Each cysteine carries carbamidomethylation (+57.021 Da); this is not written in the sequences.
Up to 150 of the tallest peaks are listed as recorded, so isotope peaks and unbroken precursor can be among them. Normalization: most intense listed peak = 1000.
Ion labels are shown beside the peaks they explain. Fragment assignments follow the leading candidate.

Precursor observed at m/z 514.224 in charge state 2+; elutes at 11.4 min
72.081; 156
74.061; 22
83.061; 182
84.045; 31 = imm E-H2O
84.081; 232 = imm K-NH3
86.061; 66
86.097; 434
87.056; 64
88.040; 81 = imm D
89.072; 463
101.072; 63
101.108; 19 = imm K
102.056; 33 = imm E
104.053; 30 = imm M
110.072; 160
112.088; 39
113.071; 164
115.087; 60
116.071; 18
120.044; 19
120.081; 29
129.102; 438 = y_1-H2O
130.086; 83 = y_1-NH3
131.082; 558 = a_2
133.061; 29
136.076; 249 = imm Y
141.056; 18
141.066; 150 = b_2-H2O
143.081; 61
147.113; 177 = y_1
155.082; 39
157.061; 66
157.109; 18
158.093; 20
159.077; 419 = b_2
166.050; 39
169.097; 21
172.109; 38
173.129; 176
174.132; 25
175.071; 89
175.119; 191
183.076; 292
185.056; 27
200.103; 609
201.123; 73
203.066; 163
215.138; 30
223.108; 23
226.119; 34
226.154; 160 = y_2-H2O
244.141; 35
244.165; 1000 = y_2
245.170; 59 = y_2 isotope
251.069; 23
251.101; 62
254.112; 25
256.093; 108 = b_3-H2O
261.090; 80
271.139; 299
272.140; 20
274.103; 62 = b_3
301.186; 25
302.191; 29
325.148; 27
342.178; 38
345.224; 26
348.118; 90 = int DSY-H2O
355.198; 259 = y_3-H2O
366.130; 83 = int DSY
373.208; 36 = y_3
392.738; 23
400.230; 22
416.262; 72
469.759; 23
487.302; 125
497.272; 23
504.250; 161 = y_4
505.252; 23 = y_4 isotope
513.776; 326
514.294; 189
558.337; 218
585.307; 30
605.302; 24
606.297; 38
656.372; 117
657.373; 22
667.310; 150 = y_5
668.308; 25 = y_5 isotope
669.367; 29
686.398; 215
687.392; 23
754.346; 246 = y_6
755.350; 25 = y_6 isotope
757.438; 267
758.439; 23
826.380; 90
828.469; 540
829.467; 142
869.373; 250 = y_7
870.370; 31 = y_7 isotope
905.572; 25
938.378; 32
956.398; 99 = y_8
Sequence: ASDSYMEPK
How sure: 99%
Molecular formula: C43H66N10O17S
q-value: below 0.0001
Protein's organism: Myxococcus xanthus
Precursor neutral mass: 1026.433 Da
Residues whose order the peaks leave open: none

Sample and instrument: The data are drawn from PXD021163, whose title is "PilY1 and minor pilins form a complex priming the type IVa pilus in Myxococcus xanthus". This sample is of Myxococcus xanthus DK 1622 origin. The peptides come from proteins digested with trypsin. Data were collected on Q Exactive.